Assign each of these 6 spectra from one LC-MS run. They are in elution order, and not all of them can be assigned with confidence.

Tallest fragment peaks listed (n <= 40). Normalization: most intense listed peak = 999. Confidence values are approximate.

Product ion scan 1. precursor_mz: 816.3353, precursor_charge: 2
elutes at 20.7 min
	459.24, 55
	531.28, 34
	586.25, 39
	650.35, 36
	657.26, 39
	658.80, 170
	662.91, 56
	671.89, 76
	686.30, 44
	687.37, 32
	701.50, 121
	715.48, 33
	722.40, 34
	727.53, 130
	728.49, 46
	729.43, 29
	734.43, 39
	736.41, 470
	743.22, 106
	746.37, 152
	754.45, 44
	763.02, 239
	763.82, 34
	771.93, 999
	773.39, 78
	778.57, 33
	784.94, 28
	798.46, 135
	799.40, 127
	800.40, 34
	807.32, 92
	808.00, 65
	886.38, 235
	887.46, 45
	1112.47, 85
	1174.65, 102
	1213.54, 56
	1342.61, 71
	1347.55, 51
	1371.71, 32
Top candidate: RQPNC(cam)DDPETEEAA (prob. 99%)
PTMs: carbamidomethylation on C5 | Elemental formula: C63H98N20O29S | Precursor error: +1.9 ppm | Matched intensity: 64% | Cleavages seen: 7 of 13 | Source protein: Alpha-2-HS-glycoprotein (AHSG, P02765) | Protein positions: 28-41 | Measured neutral mass: 1630.656 Da
Peak annotations:
b(12)-H2O++: 727.53
b(12)++: 736.41
a(6): 743.22
y(7): 746.37
b(6)-NH3: 754.45
b(13)-H2O++: 763.02
b(13)++: 771.93
precursor-H2O++: 807.32
b(7): 886.38
b(7) isotope: 887.46
b(9): 1112.47
b(10): 1213.54
b(11): 1342.61
y(12): 1347.55

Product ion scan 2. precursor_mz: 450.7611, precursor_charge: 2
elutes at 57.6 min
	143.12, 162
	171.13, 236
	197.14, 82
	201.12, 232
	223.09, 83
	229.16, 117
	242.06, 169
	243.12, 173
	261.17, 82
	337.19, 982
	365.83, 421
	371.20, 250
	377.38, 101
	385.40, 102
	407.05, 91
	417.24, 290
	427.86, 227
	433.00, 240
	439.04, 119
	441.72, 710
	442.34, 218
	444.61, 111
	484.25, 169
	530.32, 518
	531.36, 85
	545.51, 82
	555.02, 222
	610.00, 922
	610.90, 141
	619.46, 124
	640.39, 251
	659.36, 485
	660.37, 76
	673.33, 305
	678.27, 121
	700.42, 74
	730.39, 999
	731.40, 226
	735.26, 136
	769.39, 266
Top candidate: GLAELREL (prob. 99%)
PTMs: none | Elemental formula: C39H69N11O13 | Precursor error: +0.0 ppm | Matched intensity: 55% | Cleavages seen: 6 of 7 | Source protein: Insulin-like growth factor-binding protein complex acid labile subunit (IGFALS, P35858) | Protein positions: 216-223 | Measured neutral mass: 899.508 Da
Peak annotations:
a(2): 143.12
b(2): 171.13
b(3): 242.06
y(2)-H2O: 243.12
y(2): 261.17
y(6)++: 365.83
b(4): 371.20
b(7)++: 385.40
y(3): 417.24
precursor-H2O++: 441.72
b(5): 484.25
y(4): 530.32
y(4) isotope: 531.36
b(6): 640.39
y(5): 659.36
y(5) isotope: 660.37
y(6): 730.39
y(6) isotope: 731.40
b(7): 769.39

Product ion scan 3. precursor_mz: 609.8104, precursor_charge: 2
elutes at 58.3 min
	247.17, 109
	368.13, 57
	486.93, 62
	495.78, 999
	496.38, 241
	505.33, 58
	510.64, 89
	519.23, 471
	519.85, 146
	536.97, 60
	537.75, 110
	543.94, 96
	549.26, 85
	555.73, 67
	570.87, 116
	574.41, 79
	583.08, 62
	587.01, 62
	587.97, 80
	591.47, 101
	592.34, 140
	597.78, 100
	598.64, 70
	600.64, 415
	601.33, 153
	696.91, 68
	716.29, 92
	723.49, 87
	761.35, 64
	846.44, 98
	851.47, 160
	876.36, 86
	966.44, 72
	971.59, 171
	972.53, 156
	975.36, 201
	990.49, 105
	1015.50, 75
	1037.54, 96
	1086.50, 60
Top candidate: DLPQRLQDAY (prob. 99%)
PTMs: none | Elemental formula: C53H83N15O18 | Precursor error: +1.8 ppm | Matched intensity: 50% | Cleavages seen: 5 of 9 | Source protein: Klotho (KL, Q9UEF7) | Protein positions: 195-204 | Measured neutral mass: 1217.606 Da
Peak annotations:
y(3): 368.13
y(8)-H2O++: 486.93
y(8)++: 495.78
b(9)++: 519.23
b(5)-H2O: 592.34
precursor-H2O++: 600.64
b(6): 723.49
b(7): 851.47
y(7)-NH3: 876.36
b(8): 966.44
y(8): 990.49
b(9): 1037.54
y(9)-NH3: 1086.50

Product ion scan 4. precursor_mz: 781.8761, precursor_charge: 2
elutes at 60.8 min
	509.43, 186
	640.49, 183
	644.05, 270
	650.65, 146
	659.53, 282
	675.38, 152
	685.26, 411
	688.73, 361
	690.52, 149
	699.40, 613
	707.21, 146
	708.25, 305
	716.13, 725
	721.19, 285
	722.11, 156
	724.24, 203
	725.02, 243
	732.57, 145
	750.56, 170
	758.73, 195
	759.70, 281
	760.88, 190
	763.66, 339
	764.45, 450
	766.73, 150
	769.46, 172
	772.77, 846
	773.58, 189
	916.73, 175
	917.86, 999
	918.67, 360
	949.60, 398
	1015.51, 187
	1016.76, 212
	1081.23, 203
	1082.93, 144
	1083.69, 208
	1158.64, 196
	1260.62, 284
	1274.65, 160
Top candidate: TLEEAIRSDTSGHF (prob. 50%)
Measured neutral mass: 1561.738 Da
Peak annotations:
b(13)++: 699.40
precursor-H2O++: 772.77
b(9): 1015.51
b(12): 1260.62

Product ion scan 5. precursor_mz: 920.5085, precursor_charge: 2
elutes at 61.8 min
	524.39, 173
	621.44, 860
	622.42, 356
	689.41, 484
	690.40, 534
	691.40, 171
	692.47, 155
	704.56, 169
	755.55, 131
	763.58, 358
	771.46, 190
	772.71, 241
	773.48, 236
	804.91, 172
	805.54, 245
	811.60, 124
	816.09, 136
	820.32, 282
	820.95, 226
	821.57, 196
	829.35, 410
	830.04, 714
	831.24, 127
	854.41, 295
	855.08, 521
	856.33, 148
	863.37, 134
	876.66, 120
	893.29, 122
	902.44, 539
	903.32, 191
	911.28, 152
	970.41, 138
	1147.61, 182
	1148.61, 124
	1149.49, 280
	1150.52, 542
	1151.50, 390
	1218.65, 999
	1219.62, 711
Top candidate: KKC(cam)SGTEASVVAPPPVVL isolated at M+1 (prob. 90%)
PTMs: carbamidomethylation on C3 | Elemental formula: C81H139N21O25S | Matched intensity: 31% | Cleavages seen: 5 of 17 | Source protein: Plasminogen (PLG, P00747) | Protein positions: 452-469 | Measured neutral mass: 1839.002 Da (M+1 peak)
Peak annotations:
y(5): 524.39
y(6): 621.44
y(6) isotope: 622.42
b(15)++: 755.55
y(17)++: 856.33
precursor-H2O++: 911.28
b(11): 1147.61
b(11) isotope: 1148.61
b(12): 1218.65
b(12) isotope: 1219.62

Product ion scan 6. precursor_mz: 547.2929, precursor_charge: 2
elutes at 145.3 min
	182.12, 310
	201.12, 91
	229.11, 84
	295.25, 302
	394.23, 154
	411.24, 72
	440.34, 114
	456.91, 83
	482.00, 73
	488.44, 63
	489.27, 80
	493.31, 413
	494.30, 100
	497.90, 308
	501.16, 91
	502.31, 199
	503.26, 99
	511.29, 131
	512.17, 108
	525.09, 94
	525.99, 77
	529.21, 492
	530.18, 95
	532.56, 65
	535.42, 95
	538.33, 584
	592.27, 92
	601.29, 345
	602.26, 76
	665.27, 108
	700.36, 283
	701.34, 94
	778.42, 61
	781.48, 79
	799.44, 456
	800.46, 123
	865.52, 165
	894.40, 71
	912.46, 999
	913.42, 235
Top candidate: N(deam)ISLGDVVLY (prob. 98%)
PTMs: deamidation on N1 | Elemental formula: C50H80N10O17 | Precursor error: +0.9 ppm | Matched intensity: 69% | Cleavages seen: 7 of 9 | Source protein: Glutathione hydrolase 1 proenzyme (GGT1, P19440) | Protein positions: 266-275 | Measured neutral mass: 1092.571 Da
Peak annotations:
y(1): 182.12
a(2): 201.12
b(2): 229.11
y(2): 295.25
y(3): 394.23
b(4)-H2O: 411.24
y(4): 493.31
y(4) isotope: 494.30
precursor-H2O++: 538.33
b(6): 601.29
b(6) isotope: 602.26
y(6): 665.27
b(7): 700.36
b(7) isotope: 701.34
y(7): 778.42
b(8)-H2O: 781.48
b(8): 799.44
b(8) isotope: 800.46
y(8): 865.52
b(9)-H2O: 894.40
b(9): 912.46
b(9) isotope: 913.42

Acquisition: Source species: Homo sapiens. Digestion of the proteins employed chymotrypsin. Method used for fragmentation: CID. Fragment m/z values are accurate only to about 0.5.